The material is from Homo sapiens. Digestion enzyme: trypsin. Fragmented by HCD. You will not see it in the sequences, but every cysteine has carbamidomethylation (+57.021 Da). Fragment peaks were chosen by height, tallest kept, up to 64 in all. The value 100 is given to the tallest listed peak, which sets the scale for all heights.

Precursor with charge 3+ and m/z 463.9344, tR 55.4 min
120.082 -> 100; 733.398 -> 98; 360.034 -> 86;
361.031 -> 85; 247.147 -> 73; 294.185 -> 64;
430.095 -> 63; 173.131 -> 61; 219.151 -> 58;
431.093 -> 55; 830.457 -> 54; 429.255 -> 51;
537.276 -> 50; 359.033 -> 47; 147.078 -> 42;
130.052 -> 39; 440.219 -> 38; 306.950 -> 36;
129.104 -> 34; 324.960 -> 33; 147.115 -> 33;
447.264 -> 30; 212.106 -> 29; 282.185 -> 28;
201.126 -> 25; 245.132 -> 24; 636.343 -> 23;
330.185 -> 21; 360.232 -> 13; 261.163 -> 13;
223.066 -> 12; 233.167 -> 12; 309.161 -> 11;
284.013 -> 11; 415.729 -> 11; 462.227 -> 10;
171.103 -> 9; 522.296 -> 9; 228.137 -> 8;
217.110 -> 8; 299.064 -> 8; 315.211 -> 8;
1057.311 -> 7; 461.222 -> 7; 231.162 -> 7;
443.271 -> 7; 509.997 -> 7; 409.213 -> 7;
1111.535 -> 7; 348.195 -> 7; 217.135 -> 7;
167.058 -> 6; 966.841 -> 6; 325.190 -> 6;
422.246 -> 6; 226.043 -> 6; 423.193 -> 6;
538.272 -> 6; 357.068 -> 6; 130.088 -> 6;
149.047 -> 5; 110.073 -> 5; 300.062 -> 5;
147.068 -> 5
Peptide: VFISLPPNLDFK
ID confidence: 0.99
Could also be: n/a
Molecular formula: C68H104N14O17 | Precursor error: +7.9 ppm | Bonds covered: 10 of 11 | Protein match: Tubulin monoglycylase TTLL3 (TTLL3, Q9Y4R7) | Species: Homo sapiens | Measured neutral mass: 1388.781 Da
Annotated peaks:
* 120.082 = immonium F
* 129.104 = y1-H2O+
* 130.088 = y1-NH3+
* 147.115 = y1+
* 219.151 = a2+
* 247.147 = b2+
* 294.185 = y2+
* 309.161 = internal PPN
* 325.190 = internal PNL
* 330.185 = internal FIS-H2O
* 348.195 = internal FIS
* 360.232 = b3+
* 409.213 = y3+
* 415.729 = y7++
* 422.246 = internal LPPN
* 429.255 = b4-H2O+
* 440.219 = internal PNLD
* 447.264 = b4+
* 522.296 = y4+
* 537.276 = internal PPNLD
* 636.343 = y5+
* 733.398 = y6+
* 830.457 = y7+